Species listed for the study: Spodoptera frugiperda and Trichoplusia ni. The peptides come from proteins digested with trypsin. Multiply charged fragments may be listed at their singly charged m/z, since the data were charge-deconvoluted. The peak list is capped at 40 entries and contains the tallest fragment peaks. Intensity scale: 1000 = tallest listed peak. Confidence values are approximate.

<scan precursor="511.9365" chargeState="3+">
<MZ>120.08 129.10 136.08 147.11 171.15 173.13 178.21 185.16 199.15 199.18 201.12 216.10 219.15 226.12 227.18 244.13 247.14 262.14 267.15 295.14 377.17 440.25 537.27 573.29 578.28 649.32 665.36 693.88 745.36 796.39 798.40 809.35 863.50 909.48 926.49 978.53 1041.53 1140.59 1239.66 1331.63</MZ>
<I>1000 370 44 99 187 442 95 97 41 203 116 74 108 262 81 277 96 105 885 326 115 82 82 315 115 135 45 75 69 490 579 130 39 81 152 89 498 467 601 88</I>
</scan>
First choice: FFVVDKPQPVDKD (99%)
Formula: C72H108N16O21
Precursor error: +0.1 ppm
Cleavages seen: 8 of 12
Protein match: Glyoxalase domain-containing protein 4 (LOC113491685, A0A7E5V8F7)
Location: 124-136
Observed mass: 1532.788 Da
Specificity: one end was not made by the enzyme
Residues the ladder does not order: P7-Q8, P9-V10, K12-D13
Peak annotations: 262.14 is y2; 377.17 is y3; 573.29 is y5; 798.40 is y7; 926.49 is y8; 1041.53 is y9; 1140.59 is y10; 1239.66 is y11; 295.14 is b2; 244.13 is y2-H2O; 909.48 is y8-NH3; 267.15 is a2; 171.15 is VV-CO internal; 199.15 is VV internal; 219.15 is FV-CO internal; 226.12 is PQ internal; 247.14 is FV internal; 537.27 is PQPVD internal; 665.36 is PQPVDK internal; 120.08 is F immonium